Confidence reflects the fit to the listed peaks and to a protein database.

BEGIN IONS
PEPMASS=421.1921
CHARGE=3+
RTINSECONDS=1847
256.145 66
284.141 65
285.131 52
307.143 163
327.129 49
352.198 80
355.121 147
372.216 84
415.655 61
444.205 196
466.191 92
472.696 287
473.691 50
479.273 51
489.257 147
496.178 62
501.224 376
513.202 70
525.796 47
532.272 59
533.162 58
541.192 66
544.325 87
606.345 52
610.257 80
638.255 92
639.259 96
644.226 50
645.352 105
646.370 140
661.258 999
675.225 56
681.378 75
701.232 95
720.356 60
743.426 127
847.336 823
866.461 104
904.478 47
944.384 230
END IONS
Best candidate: FVAPWC(+57.02)GHC(+57.02)K
Probability correct: 99%
Other candidates: none
Modifications: carbamidomethylation on C6 and carbamidomethylation on C9; Monoisotopic mass: 1260.5532 Da; Error: +1.0 ppm; Explained intensity: 63%; Backbone bonds with an ion: 6 of 9; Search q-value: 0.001
Assigned peaks: int. PW-CO = 256.15 | int. PW = 284.14 | y2 = 307.14 | int. C(+57.02)GH = 355.12 | y6-NH3²⁺ = 415.66 | y3 = 444.21 | y7²⁺ = 472.70 | y4 = 501.22 | int. PWC(+57.02)GH = 638.26 | y5-NH3 = 644.23 | y5 = 661.26 | y6 = 847.34 | y7 = 944.38

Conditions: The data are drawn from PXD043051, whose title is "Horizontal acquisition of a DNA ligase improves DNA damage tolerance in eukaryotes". Taxon: Adineta vaga. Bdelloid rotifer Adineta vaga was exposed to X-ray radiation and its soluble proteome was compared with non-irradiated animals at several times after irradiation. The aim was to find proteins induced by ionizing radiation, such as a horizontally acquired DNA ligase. The sample: material: whole animal soluble protein extract. Cleavage enzyme: trypsin. Instrument of acquisition: timsTOF Pro.